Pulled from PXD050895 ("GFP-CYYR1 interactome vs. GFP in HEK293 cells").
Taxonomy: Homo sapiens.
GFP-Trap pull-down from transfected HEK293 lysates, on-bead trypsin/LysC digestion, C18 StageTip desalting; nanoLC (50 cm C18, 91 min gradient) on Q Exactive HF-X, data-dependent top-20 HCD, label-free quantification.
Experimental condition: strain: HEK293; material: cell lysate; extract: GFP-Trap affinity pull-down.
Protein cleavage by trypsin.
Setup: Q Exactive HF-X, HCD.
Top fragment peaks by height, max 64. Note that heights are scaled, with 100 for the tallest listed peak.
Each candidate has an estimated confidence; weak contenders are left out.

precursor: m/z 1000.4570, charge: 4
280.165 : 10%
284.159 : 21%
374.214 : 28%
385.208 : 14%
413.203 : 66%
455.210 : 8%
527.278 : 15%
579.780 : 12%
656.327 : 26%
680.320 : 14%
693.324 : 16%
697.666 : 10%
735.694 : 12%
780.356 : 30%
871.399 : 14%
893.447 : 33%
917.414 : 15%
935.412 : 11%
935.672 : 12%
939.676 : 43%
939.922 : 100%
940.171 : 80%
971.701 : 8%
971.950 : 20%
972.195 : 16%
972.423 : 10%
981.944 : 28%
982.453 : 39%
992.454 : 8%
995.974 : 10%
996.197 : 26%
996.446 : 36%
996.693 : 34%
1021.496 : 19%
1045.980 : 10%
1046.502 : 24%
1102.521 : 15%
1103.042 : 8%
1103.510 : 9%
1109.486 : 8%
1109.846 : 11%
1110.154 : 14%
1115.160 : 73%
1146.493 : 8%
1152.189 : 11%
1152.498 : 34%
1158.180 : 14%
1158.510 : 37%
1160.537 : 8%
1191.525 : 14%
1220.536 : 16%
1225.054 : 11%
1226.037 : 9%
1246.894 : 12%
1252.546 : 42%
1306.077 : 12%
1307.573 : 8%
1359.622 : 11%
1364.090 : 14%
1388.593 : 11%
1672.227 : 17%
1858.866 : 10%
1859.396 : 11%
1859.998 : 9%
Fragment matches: 374.214 (y3 +QAR), 693.324 (y6 +GFD), 780.356 (y7 +S), 893.447 (y8 +L), 1021.496 (y9 +Q), 579.780 (y10(2+) +H), 1359.622 (y12 +SN), 680.320 (y12(2+)), 917.414 (y17(2+)), 981.944 (y18(2+) +E), 1045.980 (y19(2+) +K), 697.666 (y19(3+)), 1102.521 (y20(2+) +L), 1306.077 (y23(2+) +YED), 1672.227 (y29(2+)), 1115.160 (y29(3+)), 1158.180 (y30(3+) +E), 1252.546 (y33(3+) +PSV), 527.278 (b5), 656.327 (b6 +E), 1388.593 (b12), 1364.090 (b24(2+)), 995.974 (precursor-H2O(4+)), 996.197 (precursor-NH3(4+)), 284.159 (internal PSV), 455.210 (internal EPVE), 982.453 (y18(2+)+i), 996.446 (precursor-NH3(4+)+i), 996.693 (precursor-NH3(4+)+2i), 1158.510 (y30(3+)+i)
Candidates: {"DKPSVEPVEEYDYEDLKESSNSVSNHQLSGFDQAR": "very likely, 90%"}
Calculated monoisotopic mass: 3997.8090 Da
Precursor error: -2.5 ppm
Share of listed intensity explained: 50%
From protein: HBS1-like protein (HBS1L, Q9Y450)
Protein positions: 46-80
Neutral mass: 3997.799 Da